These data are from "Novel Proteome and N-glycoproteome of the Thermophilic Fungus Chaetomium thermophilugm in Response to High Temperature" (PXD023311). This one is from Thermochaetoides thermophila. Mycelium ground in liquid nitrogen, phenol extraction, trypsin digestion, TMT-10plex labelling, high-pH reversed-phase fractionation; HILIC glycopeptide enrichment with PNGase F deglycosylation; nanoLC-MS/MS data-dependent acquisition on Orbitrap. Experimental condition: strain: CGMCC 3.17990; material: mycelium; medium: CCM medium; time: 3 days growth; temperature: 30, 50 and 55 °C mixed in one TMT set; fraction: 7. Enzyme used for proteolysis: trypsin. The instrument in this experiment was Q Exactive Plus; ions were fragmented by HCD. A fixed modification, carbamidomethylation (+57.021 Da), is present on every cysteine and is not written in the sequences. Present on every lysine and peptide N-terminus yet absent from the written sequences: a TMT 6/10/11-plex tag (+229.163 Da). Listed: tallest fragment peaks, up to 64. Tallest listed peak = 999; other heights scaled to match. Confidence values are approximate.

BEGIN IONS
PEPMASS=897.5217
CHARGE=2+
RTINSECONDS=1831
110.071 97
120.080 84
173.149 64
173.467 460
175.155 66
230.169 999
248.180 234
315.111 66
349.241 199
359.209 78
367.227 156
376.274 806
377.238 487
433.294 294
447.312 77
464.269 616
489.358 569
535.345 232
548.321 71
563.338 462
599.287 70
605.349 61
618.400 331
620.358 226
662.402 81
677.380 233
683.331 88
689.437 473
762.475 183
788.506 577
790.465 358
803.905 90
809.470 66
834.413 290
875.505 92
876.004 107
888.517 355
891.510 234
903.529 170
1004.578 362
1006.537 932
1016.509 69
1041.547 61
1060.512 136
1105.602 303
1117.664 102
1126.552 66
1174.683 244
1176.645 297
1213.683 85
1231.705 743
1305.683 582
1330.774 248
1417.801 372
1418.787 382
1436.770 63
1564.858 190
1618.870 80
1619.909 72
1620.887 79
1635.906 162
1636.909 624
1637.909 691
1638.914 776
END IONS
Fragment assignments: y1 = 376.274 | y2 = 489.358 | y3 = 618.400 | y4 = 689.437 | y5 = 788.506 | y6 = 903.529 | y7 = 1004.578 | y8 = 1117.664 | y9 = 1174.683 | y10 = 1231.705 | y11 = 1330.774 | y12 = 1417.801 | b1 = 377.238 | b2 = 464.269 | b3 = 563.338 | b4 = 620.358 | b5 = 677.380 | b6 = 790.465 | b7 = 891.510 | b8 = 1006.537 | b9 = 1105.602 | b10 = 1176.645 | b11 = 1305.683 | a1 = 349.241 | a3 = 535.345 | p-H2O(2+) = 888.517 | imm F = 120.080 | intact tag = 230.169
Putative peptide: FSVGGLTDVAEIK
Conf.: high, 99%
PTMs: only the fixed ones; Mass error: -2.9 ppm; Bonds covered: 12 of 12; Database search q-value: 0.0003; Neutral mass: 1793.029 Da